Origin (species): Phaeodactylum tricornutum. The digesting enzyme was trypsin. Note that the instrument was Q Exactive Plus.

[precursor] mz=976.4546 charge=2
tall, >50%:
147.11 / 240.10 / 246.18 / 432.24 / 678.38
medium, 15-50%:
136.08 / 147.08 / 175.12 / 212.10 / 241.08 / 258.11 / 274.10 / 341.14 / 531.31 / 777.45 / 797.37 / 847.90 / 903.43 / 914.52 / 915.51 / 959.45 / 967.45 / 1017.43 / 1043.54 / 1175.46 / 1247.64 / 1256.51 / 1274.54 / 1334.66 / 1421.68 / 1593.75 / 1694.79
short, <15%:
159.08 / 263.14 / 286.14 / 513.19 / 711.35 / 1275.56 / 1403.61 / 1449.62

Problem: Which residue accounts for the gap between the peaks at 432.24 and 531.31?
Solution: Subtraction gives 99.07, which matches the residue mass of valine (V) (99.07).

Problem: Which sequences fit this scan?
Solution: EQTGDSSGFEHVFVGEVK
Confidence in the match: almost certain, 99%

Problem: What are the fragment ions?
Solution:
y1: 147.11
internal-TG: 159.08
b2-H2O: 240.10
b2-NH3: 241.08
y2: 246.18
b2: 258.11
internal-TGD: 274.10
internal-VGE: 286.14
b3-H2O: 341.14
y4: 432.24
b5-H2O: 513.19
y5: 531.31
y6: 678.38
y13^2+: 711.35
y7: 777.45
y15^2+: 797.37
y16^2+: 847.90
y17-NH3^2+: 903.43
y8: 914.52
precursor-H2O^2+: 967.45
y9: 1043.54
b11: 1175.46
y11: 1247.64
b12-H2O: 1256.51
b12: 1274.54
y12: 1334.66
b13-H2O: 1403.61
y13: 1421.68
y15: 1593.75
y16: 1694.79

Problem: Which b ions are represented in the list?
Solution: b2, b11 and b12.